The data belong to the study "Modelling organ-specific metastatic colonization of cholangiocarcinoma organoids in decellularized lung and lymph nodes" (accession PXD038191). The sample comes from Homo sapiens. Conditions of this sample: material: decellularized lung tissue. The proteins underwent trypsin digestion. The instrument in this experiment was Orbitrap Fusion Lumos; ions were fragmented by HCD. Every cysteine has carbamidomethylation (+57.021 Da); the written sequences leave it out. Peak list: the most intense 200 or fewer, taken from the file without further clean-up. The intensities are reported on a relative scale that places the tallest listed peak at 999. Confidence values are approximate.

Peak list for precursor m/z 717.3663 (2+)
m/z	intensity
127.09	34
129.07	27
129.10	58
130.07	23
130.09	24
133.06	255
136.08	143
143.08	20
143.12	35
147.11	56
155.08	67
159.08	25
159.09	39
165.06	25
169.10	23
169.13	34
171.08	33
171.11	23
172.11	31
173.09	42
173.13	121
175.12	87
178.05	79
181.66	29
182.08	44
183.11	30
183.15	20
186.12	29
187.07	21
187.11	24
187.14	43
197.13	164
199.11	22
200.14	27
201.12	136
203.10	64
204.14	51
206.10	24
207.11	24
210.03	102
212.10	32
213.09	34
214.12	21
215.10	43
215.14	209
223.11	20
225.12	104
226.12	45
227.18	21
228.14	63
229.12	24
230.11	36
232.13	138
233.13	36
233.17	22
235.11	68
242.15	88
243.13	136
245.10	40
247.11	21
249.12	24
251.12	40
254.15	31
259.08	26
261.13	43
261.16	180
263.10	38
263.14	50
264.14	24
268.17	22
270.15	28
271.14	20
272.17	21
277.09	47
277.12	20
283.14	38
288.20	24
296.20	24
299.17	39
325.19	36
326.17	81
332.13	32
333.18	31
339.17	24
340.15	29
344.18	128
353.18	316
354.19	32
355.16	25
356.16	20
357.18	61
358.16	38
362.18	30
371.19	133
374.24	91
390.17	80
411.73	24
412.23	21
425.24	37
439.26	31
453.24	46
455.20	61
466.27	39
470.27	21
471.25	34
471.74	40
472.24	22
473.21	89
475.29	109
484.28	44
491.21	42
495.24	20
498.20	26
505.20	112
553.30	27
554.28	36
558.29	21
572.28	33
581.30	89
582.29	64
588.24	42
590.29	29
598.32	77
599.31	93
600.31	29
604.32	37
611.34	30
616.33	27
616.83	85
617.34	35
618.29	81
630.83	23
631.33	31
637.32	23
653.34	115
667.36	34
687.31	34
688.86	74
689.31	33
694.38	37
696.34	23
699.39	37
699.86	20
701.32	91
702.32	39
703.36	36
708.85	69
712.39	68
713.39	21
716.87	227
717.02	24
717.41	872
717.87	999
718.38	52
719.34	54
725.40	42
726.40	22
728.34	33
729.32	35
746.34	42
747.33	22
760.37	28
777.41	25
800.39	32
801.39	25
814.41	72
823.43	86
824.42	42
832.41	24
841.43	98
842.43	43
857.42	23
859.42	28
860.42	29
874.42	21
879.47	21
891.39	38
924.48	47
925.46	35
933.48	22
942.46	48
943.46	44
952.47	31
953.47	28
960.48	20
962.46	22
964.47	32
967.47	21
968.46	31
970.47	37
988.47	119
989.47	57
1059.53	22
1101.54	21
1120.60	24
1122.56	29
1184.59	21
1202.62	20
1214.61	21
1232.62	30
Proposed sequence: EIQLDLEM[Oxidation]ITVN
Match probability: 0.99
Modifications: oxidation on M8 | Elemental formula: C61H104N14O23S | Calculated monoisotopic mass: 1432.7119 Da | Error: +4.3 ppm | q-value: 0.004 | From protein: Fibulin-5 (FBLN5, Q9UBX5) | Location: 415-426 | Species: Homo sapiens | Neutral mass: 1432.718 Da
Assigned peaks: y1 133.06, y2-18 214.12, y2-17 215.10, a2 215.14, b2-18 225.12, y2 232.13, y2 iso1 233.13, b2 243.13, y3 333.18, int DLE-18 340.15, b3-18 353.18, b3-18 iso1 354.19, int QLD 357.18, int DLE 358.16, int M[Oxidation]IT 362.18, b3 371.19, int LEM[Oxidation] 390.17, b4-18 466.27, int IQLD 470.27, int LDLE 471.25, b4 484.28, int DLEM[Oxidation] 505.20, b5-18 581.30, b5 599.31, b5 iso1 600.31, b6-18 694.38, parent-17^2 708.85, b6 712.39, b6 iso1 713.39, b7 841.43, a8 960.48, b8 988.47, b8 iso1 989.47, b10-18 1184.59